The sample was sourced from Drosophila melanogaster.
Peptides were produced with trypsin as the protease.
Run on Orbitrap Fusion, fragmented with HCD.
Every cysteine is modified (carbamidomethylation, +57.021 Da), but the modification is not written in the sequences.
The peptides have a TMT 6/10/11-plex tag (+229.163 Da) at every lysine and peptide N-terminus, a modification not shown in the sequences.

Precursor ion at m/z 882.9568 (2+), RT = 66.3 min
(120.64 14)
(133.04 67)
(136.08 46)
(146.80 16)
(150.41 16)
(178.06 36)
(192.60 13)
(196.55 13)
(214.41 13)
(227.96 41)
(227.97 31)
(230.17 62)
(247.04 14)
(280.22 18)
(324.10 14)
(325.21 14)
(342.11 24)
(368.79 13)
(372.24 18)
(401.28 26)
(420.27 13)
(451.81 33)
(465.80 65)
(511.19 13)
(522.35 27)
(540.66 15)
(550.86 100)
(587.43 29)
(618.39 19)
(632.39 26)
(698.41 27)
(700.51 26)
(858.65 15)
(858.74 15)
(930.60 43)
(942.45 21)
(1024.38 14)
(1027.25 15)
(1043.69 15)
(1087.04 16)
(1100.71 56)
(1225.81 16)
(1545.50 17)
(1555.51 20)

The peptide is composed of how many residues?
10 amino acid residues.

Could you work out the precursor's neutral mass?
Multiplying (m/z − 1.00728) by 2 gives a neutral mass of 1763.899 Da.

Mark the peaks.
550.86 is b6(2+); 133.04 is imm C(cam); 230.17 is whole tag; 1100.71 is b6; 136.08 is imm Y; 930.60 is b4; 587.43 is b1; 522.35 is b5(2+); 632.39 is b7(2+); 700.51 is b2; 342.11 is y2; 1043.69 is b5; 324.10 is y2-18

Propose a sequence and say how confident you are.
- KITELGYCCY, probability 0.99

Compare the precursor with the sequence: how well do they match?
Referenced to the computed m/z of 882.9569, the error is -0.1 ppm.